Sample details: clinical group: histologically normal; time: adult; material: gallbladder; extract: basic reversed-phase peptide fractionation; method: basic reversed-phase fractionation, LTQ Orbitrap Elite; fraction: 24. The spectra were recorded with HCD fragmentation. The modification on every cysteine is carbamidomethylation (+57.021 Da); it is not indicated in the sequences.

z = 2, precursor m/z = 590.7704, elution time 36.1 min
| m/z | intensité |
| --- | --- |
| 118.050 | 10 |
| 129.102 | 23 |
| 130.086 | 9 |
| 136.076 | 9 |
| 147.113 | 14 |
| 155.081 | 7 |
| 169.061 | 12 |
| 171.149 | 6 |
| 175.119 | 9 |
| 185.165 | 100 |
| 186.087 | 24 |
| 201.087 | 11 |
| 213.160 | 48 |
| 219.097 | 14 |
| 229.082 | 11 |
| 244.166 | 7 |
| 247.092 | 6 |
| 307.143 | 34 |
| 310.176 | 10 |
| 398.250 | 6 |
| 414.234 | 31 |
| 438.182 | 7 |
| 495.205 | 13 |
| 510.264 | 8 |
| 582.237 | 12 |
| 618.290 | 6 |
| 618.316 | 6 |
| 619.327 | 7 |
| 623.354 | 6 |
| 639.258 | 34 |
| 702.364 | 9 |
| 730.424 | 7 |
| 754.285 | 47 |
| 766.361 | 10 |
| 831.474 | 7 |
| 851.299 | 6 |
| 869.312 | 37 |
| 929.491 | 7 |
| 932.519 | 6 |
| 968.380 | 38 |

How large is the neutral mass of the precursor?
First m/z − 1.00728, then × 2: 1179.526 Da.

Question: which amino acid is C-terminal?
Lysine, i.e. K.

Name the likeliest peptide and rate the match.
LVVDN(+0.98)GSGMCK
Match probability: 99%
Not ruled out: none found

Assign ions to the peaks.
y1-H2O at 129.102; y1-NH3 at 130.086; y1 at 147.113; a2 at 185.165; b2 at 213.160; y2 at 307.143; y3 at 438.182; y4 at 495.205; y5 at 582.237; y6 at 639.258; y7 at 754.285; y8-H2O at 851.299; y8 at 869.312; y9 at 968.380